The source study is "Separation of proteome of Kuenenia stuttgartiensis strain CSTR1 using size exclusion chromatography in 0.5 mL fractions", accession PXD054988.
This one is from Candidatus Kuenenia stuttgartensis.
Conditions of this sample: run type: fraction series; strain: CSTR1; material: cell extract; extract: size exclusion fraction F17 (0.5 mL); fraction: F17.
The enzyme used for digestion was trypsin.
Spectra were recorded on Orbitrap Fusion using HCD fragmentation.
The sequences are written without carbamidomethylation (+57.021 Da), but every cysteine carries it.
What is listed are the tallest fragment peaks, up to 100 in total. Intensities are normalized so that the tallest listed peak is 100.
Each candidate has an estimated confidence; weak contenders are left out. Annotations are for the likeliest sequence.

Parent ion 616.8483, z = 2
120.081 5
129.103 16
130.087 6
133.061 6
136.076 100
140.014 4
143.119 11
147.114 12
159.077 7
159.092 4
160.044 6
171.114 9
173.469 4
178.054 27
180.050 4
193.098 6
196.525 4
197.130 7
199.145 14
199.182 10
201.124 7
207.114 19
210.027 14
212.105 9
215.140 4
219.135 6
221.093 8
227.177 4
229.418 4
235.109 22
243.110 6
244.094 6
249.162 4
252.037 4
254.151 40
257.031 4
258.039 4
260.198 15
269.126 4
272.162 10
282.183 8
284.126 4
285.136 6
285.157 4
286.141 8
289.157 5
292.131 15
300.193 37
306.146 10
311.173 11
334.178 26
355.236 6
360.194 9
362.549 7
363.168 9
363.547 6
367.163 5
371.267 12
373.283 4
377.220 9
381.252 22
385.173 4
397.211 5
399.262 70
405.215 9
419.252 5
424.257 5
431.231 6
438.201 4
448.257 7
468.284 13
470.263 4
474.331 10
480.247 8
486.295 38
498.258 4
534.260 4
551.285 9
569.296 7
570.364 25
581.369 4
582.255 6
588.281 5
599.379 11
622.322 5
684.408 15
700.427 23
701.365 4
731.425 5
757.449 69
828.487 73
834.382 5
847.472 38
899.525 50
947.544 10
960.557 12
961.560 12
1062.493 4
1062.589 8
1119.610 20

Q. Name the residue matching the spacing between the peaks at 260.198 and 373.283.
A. The gap equals 113.085 and corresponds to leucine or isoleucine (L/I), which has a residue mass of 113.084.

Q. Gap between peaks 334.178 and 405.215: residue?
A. A difference of 71.037 is observed; it matches alanine (A), residue mass 71.037.

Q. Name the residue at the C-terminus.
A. K, that is, lysine.

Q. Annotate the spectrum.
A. y1-H2O = 129.103, y1-NH3 = 130.087, immonium Y = 136.076, a2 = 143.119, y1 = 147.114, b2 = 171.114, y2 = 260.198, internal GPE = 284.126, internal GYA = 292.131, internal YAA = 306.146, b3 = 334.178, internal GYAA = 363.168, y3 = 373.283, a4 = 377.220, internal GPET = 385.173, b4 = 405.215, y4 = 474.331, y6 = 700.427, y7 = 757.449, y8 = 828.487, y9 = 899.525, y10 = 1062.589, y11 = 1119.610

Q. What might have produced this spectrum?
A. LGYAAGPETIIK
Posterior probability: 99%

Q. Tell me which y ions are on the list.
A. y1, y2, y3, y4, y6, y7, y8, y9, y10 and y11.

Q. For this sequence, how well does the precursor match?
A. The deviation from the calculated m/z of 616.8479 is +0.7 ppm.

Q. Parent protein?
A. Aminotransferase (aspC_3, A0A2C9CI21, Kuenenia stuttgartiensis), residues 232 to 243; it is shared, with other genes numbering 1.

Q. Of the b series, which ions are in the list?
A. b2, b3 and b4.